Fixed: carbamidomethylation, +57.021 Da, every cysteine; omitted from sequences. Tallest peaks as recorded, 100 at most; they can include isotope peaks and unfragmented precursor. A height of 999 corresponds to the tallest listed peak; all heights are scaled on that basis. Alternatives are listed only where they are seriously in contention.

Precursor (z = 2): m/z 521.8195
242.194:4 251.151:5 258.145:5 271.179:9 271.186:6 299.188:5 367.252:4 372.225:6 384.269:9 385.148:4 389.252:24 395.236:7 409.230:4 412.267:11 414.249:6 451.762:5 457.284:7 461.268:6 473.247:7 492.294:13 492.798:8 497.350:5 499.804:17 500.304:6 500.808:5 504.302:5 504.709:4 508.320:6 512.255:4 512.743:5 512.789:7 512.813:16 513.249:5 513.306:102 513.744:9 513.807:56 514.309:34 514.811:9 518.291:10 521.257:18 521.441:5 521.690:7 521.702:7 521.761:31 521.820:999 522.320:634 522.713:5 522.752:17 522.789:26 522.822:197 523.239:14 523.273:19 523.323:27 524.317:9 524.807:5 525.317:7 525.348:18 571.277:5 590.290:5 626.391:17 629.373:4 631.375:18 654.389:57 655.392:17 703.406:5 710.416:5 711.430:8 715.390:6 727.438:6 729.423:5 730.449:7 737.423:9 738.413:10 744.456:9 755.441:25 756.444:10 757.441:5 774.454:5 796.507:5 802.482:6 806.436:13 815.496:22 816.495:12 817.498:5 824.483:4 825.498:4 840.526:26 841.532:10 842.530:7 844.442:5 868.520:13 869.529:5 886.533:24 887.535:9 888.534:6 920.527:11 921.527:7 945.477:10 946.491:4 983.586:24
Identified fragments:
y3: 389.252
y4: 518.291
y5: 631.375
y6: 744.456
y7: 815.496
y8: 886.533
b3: 299.188
b4: 412.267
b5: 525.348
b6: 654.389
b7: 755.441
b8: 868.520
y2-NH3: 271.179
y3-NH3: 372.225
y6-NH3: 727.438
b4-NH3: 395.236
b5-NH3: 508.320
b7-H2O: 737.423
b7-NH3: 738.413
a3: 271.186
a4: 384.269
a8: 840.526
prec-H2O^2: 512.813
prec-NH3^2: 513.306
prec^2: 521.820
prec-NH3^2 13C: 513.807
prec-NH3^2 13C2: 514.309
prec-NH3^2 13C3: 514.811
prec^2 13C: 522.320
b6 13C: 655.392
b7 13C: 756.444
b7 13C2: 757.441
y7 13C: 816.495
y7 13C2: 817.498
a8 13C: 841.532
a8 13C2: 842.530
b8 13C: 869.529
y8 13C: 887.535
y8 13C2: 888.534
Rank 1: RAALIETIR
ID confidence: confident
PTMs: none
Elemental formula: C45H83N15O13
Theoretical neutral mass: 1041.6295 Da
Error: -4.8 ppm
Explained intensity: 76%
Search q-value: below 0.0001
Residues the ladder does not order: none

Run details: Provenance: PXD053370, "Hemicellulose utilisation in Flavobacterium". The sample derives from Flavobacterium sp. F52. The sample: strain: DSM2064 (UW101); material: whole cells; medium: minimal A medium with glucose. Proteins were subjected to digestion with trypsin. Spectra were acquired on Orbitrap Fusion.